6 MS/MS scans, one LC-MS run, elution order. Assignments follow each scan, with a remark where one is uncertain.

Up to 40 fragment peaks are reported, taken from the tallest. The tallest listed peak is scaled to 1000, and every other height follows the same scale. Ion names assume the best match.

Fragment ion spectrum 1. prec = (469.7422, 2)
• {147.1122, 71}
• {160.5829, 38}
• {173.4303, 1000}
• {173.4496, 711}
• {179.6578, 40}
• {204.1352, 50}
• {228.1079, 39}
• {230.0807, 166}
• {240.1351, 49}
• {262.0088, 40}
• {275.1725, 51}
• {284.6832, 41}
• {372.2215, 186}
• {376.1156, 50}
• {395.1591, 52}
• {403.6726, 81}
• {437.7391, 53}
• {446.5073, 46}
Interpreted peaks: 147.1122 [y1], 204.1352 [y2], 275.1725 [y3], 372.2215 [y4]
Best candidate: YM(ox)QKPAGK (85%); alternatively none of these (15%)
Elemental formula: C41H67N11O12S; Protein match: Iron-sulfur protein (CD630_09980, Q18AK0); Position in protein: 458-465; Observed mass: 937.470 Da

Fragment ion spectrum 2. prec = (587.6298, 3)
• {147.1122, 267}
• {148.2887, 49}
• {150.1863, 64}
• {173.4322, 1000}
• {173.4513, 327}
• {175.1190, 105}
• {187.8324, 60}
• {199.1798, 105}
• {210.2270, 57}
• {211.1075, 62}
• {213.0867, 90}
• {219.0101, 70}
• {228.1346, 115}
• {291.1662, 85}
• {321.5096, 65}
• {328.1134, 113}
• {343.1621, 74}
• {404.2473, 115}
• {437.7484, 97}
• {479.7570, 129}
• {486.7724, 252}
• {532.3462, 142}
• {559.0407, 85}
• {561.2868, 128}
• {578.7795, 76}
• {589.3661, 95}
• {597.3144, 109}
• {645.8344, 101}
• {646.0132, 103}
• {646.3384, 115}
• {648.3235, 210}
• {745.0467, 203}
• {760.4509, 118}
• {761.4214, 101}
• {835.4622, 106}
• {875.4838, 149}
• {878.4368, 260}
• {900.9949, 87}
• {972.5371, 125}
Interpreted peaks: 147.1122 [y1], 291.1662 [y3], 328.1134 [int(PDD)], 404.2473 [y4], 486.7724 [y9 2+], 532.3462 [y5], 760.4509 [y7], 875.4838 [y8], 972.5371 [y9]
Best candidate: DSNKETNPDDIKLGSK (90%)
Elemental formula: C72H121N21O30; Protein match: ATP-dependent DNA helicase PcrA (pcrA, Q18D66); Position in protein: 698-713; Observed mass: 1759.868 Da

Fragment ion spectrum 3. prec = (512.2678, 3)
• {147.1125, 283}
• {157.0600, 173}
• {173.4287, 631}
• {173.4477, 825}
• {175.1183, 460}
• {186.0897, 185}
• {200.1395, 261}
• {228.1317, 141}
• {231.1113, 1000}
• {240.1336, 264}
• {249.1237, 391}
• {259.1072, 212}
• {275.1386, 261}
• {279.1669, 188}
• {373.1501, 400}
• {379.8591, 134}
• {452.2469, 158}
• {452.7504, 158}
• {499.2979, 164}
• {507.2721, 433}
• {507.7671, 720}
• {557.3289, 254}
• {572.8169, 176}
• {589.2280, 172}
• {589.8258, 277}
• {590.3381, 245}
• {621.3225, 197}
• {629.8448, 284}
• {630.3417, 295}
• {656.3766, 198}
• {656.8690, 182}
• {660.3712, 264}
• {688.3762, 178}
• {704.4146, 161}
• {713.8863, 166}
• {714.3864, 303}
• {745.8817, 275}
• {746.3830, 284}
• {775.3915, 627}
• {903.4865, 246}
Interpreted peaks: 147.1125 [y1], 249.1237 [a2], 259.1072 [b2-H2O], 373.1501 [b3-H2O], 452.2469 [y7 2+], 452.7504 [y7 2+ isotope], 507.2721 [y8-H2O 2+], 507.7671 [y8-NH3 2+], 572.8169 [y9 2+], 621.3225 [y10-NH3 2+], 629.8448 [y10 2+], 630.3417 [y10 2+ isotope], 660.3712 [y5], 775.3915 [y6], 903.4865 [y7]
Best candidate: EFNIQKDEERVK (95%)
Elemental formula: C66H107N19O23; Protein match: DNA primase (dnaG, Q18BX2); Position in protein: 372-383; Observed mass: 1533.782 Da

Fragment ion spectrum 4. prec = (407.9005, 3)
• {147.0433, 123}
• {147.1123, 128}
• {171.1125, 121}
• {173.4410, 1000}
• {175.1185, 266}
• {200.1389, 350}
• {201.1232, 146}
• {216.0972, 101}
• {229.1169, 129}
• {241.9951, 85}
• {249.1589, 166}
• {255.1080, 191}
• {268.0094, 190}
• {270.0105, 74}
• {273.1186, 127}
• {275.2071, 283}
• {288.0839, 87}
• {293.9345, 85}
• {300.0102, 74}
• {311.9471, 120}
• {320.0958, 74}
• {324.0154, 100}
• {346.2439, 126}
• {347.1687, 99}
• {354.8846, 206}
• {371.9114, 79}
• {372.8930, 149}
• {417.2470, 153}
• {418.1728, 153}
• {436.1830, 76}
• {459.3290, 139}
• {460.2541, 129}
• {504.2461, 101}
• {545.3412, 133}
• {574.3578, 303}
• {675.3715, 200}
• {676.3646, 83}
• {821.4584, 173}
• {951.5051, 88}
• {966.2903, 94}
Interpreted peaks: 147.1123 [y1], 275.2071 [y2], 346.2439 [y3], 418.1728 [b4-H2O], 436.1830 [b4], 459.3290 [y4], 574.3578 [y5]
Best candidate: YGTNLVDLAKK (95%)
Elemental formula: C55H92N14O17; Protein match: Chaperone protein ClpB (clpB, Q187Y8); Position in protein: 169-179; Observed mass: 1220.680 Da

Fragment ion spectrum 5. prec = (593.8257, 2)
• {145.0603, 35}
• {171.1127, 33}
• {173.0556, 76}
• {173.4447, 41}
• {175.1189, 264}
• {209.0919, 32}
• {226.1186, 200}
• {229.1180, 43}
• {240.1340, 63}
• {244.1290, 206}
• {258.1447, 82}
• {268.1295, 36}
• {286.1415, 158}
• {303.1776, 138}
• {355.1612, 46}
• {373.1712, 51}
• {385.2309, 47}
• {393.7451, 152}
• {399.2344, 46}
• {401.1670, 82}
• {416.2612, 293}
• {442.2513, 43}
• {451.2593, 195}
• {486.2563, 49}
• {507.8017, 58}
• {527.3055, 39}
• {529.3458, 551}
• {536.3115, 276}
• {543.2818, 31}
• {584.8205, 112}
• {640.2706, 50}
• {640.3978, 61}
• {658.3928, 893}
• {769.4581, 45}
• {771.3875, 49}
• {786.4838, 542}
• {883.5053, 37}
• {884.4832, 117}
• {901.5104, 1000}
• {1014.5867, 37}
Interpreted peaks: nothing assigned
Best candidate: no confident match
Observed mass: 1185.637 Da

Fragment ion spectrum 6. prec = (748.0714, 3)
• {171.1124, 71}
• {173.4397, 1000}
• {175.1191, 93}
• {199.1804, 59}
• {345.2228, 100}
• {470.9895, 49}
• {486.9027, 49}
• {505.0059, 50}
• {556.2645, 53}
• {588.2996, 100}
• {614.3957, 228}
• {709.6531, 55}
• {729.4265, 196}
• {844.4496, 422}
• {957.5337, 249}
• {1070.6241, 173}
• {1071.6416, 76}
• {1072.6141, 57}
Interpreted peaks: 171.1124 [b2], 175.1191 [y1], 345.2228 [y3], 614.3957 [y6], 729.4265 [y7], 844.4496 [y8], 957.5337 [y9], 1070.6241 [y10]
Best candidate: GLAEDVKSGDSILIDDGLVGLR (90%)
Elemental formula: C96H164N26O35; Protein match: Pyruvate kinase (pyk, Q180P2); Position in protein: 114-135; Observed mass: 2241.192 Da

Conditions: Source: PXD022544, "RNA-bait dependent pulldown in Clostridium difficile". The sample analysed here came from Clostridioides difficile 630. Experimental condition: strain: 630; material: cell lysate; extract: RNA-bait pull-down eluate (streptavidin beads). Protease for the digest: trypsin. Recorded with HCD fragmentation (instrument: Orbitrap Fusion).